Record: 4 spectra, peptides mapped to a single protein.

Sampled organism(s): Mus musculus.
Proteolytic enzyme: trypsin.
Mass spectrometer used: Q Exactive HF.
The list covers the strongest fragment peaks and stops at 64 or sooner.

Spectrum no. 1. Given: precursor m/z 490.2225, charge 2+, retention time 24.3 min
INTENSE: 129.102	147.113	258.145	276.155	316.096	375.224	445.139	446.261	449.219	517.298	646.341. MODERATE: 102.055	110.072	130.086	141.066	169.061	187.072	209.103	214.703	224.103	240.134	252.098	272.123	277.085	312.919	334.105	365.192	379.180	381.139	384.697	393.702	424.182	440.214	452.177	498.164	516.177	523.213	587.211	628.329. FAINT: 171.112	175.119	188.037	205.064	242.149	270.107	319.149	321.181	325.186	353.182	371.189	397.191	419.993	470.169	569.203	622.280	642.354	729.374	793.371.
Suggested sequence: EGM[Oxidation]EAAVEK (prob. 99%)
Assignments: 147.113 -> y(1), 276.155 -> y(2), 375.224 -> y(3), 446.261 -> y(4), 517.298 -> y(5), 646.341 -> y(6), 793.371 -> y(7), 397.191 -> y(7)^2, 187.072 -> b(2), 334.105 -> b(3), 129.102 -> y(1)-H2O, 130.086 -> y(1)-NH3, 258.145 -> y(2)-H2O, 628.329 -> y(6)-H2O, 729.374 -> y(7)-CH4SO, 365.192 -> y(7)-CH4SO^2, 169.061 -> b(2)-H2O, 270.107 -> b(3)-CH4SO, 316.096 -> b(3)-H2O, 445.139 -> b(4)-H2O, 516.177 -> b(5)-H2O, 587.211 -> b(6)-H2O, 102.055 -> a(1), 171.112 -> int. AV, 205.064 -> int. GM[Oxidation], 242.149 -> int. AAV, 272.123 -> int. EAA, 277.085 -> int. M[Oxidation]E, 371.189 -> int. EAAV

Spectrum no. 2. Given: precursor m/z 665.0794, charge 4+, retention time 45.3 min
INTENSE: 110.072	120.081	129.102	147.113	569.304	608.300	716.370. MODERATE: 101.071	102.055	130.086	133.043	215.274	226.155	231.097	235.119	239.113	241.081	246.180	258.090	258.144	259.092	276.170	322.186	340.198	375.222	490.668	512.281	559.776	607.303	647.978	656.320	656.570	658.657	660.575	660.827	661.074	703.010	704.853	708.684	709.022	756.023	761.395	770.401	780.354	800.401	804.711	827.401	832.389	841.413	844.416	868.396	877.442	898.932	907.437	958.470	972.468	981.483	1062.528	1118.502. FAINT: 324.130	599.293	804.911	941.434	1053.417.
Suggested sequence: EEFKPNKPKPC[Carbamidomethyl]ALC[Carbamidomethyl]NQFGHEVK (prob. 99%)
Assignments: 147.113 -> y(1), 246.180 -> y(2), 375.222 -> y(3), 512.281 -> y(4), 569.304 -> y(5), 716.370 -> y(6), 958.470 -> y(8), 1118.502 -> y(9), 780.354 -> y(13)^2, 1062.528 -> y(18)^2, 708.684 -> y(18)^3, 800.401 -> y(20)^3, 259.092 -> b(2), 770.401 -> b(13)^2, 907.437 -> b(15)^2, 647.978 -> b(16)^3, 804.711 -> b(20)^3, 129.102 -> y(1)-H2O, 130.086 -> y(1)-NH3, 827.401 -> y(7)-NH3, 241.081 -> b(2)-H2O, 704.853 -> b(12)-H2O^2, 761.395 -> b(13)-H2O^2, 841.413 -> b(14)-H2O^2, 102.055 -> a(1), 231.097 -> a(2), 660.575 -> precursor-H2O^4, 660.827 -> precursor-NH3^4, 226.155 -> int. KP, 258.090 -> int. PC[Carbamidomethyl], 276.170 -> int. FK, 324.130 -> int. GHE, 340.198 -> int. KPN, 101.071 -> Q immonium, 110.072 -> H immonium, 120.081 -> F immonium, 133.043 -> C(cam) immonium, 661.074 -> precursor-NH3^4 13C, 709.022 -> y(18)^3 13C

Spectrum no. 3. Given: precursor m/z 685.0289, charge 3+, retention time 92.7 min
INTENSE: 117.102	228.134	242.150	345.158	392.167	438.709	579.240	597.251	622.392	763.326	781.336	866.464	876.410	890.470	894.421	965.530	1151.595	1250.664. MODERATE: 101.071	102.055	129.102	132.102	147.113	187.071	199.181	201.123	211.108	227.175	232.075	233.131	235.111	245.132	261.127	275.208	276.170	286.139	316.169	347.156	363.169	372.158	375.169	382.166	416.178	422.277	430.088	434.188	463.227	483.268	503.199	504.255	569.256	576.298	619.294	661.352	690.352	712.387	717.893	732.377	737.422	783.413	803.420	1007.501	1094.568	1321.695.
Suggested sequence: VQM[Oxidation]IMLAVGEVEDSIFKK (prob. 98%)
Assignments: 147.113 -> y(1), 275.208 -> y(2), 422.277 -> y(3), 622.392 -> y(5), 737.422 -> y(6), 866.464 -> y(7), 965.530 -> y(8), 483.268 -> y(8)^2, 1094.568 -> y(9), 1151.595 -> y(10), 576.298 -> y(10)^2, 1250.664 -> y(11), 1321.695 -> y(12), 661.352 -> y(12)^2, 717.893 -> y(13)^2, 783.413 -> y(14)^2, 228.134 -> b(2), 375.169 -> b(3), 619.294 -> b(5), 732.377 -> b(6), 803.420 -> b(7), 129.102 -> y(1)-H2O, 211.108 -> b(2)-NH3, 286.139 -> int. VGE, 316.169 -> int. MLA, 392.167 -> int. M[Oxidation]IM, 101.071 -> Q immonium, 102.055 -> E immonium

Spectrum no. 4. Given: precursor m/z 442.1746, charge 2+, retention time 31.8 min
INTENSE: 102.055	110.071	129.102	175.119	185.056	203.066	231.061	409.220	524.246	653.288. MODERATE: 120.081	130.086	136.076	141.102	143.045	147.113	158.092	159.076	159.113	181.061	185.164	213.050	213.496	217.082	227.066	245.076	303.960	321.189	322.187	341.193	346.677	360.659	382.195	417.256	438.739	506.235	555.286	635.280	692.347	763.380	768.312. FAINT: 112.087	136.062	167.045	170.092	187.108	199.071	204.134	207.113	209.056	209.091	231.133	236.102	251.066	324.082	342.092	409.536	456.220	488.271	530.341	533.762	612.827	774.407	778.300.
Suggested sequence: DDEDSFR (prob. 99%)
Assignments: 175.119 -> y(1), 322.187 -> y(2), 409.220 -> y(3), 524.246 -> y(4), 653.288 -> y(5), 768.312 -> y(6), 231.061 -> b(2), 158.092 -> y(1)-NH3, 506.235 -> y(4)-H2O, 635.280 -> y(5)-H2O, 213.050 -> b(2)-H2O, 342.092 -> b(3)-H2O, 203.066 -> a(2), 217.082 -> int. DE-CO, 227.066 -> int. DE-H2O, 245.076 -> int. DE, 102.055 -> E immonium, 112.087 -> R-NH3 immonium, 120.081 -> F immonium

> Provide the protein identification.
5'-3' exoribonuclease 2 (Xrn2, Q9DBR1).

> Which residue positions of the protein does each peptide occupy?
EGMEAAVEK (124-132), EEFKPNKPKPCALCNQFGHEVK (253-274), VQMIMLAVGEVEDSIFKK (389-406), DDEDSFR (409-415).

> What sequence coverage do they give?
They cover 56 of 951 residues (6%).